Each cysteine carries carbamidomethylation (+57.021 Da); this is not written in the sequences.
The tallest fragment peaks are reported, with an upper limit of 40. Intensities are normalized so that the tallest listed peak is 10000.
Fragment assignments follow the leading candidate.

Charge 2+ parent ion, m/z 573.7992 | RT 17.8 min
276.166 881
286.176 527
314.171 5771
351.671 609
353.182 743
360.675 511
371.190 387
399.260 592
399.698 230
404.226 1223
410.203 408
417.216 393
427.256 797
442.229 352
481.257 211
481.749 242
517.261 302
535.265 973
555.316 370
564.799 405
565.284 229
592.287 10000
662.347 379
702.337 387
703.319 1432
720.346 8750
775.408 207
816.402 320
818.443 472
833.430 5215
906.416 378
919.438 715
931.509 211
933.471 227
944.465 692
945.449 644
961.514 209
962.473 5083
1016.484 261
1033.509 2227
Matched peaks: 276.166 y(2); 286.176 a(3); 314.171 b(3); 351.671 y(6)-H2O++; 353.182 ELQ-H2O internal; 360.675 y(6)++; 371.190 ELQ internal; 399.260 a(4); 404.226 y(3); 417.216 y(7)++; 427.256 b(4); 442.229 AELQ internal; 517.261 y(9)++; 535.265 y(4); 555.316 b(5); 564.799 precursor-H2O++; 565.284 precursor-NH3++; 592.287 y(5); 702.337 y(6)-H2O; 703.319 y(6)-NH3; 720.346 y(6); 816.402 y(7)-NH3; 833.430 y(7); 944.465 y(8)-H2O; 945.449 y(8)-NH3; 962.473 y(8); 1016.484 y(9)-NH3; 1033.509 y(9)
Best candidate: LAELQGMQTR, probability 0.99
Elemental formula: C47H83N15O16S
Monoisotopic mass: 1145.5863 Da
Residues whose order the peaks leave open: T9-R10

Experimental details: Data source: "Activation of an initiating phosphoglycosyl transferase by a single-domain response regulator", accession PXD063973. The specimen is from Myxococcus xanthus DK 1622. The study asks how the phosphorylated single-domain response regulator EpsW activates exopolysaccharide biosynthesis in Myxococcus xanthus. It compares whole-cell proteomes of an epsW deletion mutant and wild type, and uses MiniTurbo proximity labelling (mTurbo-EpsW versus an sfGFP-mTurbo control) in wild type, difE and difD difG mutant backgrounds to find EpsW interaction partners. Protein digestion was performed with trypsin. For these measurements the instrument was Orbitrap Exploris 480 and fragmentation was done by HCD.